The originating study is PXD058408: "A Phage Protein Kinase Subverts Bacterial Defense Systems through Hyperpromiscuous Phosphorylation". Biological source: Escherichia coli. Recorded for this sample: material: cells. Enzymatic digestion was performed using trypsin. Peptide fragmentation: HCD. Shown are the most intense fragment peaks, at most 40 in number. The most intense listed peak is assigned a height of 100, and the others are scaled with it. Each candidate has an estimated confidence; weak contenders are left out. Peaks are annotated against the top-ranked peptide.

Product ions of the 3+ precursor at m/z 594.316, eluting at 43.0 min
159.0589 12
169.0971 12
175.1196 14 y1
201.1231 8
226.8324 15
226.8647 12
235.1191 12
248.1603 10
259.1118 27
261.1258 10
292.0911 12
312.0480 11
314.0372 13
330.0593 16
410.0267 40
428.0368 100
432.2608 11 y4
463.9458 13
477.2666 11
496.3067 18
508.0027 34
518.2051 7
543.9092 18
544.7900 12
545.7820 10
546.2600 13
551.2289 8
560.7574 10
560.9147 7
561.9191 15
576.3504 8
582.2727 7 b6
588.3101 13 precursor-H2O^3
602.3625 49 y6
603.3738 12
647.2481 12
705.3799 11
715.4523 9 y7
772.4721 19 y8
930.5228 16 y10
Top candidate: DSHGGKPATGTGIGLAVSR, 90%
Modifications: none; Elemental formula: C74H125N25O26; Explained intensity: 21%; Bond coverage: 7 of 18; Protein's organism: Escherichia coli; Observed mass: 1779.926 Da